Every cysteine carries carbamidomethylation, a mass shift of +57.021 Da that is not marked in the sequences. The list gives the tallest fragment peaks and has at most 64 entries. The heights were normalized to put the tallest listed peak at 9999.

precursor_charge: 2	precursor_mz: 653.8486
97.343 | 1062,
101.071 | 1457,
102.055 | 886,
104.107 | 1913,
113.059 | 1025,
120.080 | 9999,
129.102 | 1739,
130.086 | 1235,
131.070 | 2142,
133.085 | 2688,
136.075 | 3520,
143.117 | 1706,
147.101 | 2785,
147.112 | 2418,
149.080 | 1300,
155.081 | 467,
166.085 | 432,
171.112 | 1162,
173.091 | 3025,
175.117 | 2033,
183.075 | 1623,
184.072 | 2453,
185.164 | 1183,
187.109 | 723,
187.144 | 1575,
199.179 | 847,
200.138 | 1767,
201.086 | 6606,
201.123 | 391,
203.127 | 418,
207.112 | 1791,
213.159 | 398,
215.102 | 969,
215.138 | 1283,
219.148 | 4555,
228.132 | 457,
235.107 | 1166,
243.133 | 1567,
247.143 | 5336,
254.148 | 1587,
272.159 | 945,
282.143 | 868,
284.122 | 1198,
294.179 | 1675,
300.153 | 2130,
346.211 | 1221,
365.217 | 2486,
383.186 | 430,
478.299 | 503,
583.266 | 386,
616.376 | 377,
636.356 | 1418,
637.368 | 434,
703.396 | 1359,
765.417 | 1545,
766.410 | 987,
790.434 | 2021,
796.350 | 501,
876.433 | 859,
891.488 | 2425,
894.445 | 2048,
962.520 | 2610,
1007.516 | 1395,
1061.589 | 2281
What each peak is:
y1 +K	147.11
y2 +F	294.18
y3 +A	365.22
y4 +I	478.30
y7 +EGT	765.42
y8 +E	894.45
b2 +EA	201.09
b3 +V	300.15
y1-H2O	129.10
y1-NH3	130.09
y8-H2O	876.43
b2-H2O	183.08
b3-H2O	282.14
a1	102.06
a2	173.09
a3	272.16
Imm-F	120.08
Match: EAVLEEGTIAFK (confidence 0.99)
Mods: none; Chemical formula: C59H95N13O20; Monoisotopic mass: 1305.6816 Da; Cleavages seen: 8 of 11; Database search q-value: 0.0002; From protein: Platelet glycoprotein 4 (CD36, A0A0B8RW07)
Likely also present: VFVATSSGSIAIR (2+, m/z 654.37): y1 175.12, b2 247.14, b3 346.21, y6 616.38, y8 790.43, y9 891.49, y10 962.52, y11 1061.59

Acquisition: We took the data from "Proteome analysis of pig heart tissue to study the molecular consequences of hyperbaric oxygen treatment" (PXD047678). In terms of species, the sample is from Sus scrofa domesticus. Recorded for this sample: material: heart tissue (left ventricle); treatment: control (normobaric ventilation); extract: Triton X-100 insoluble pellet (myofilaments). The protease here was trypsin. Spectra were acquired by HCD fragmentation; the instrument was Q Exactive.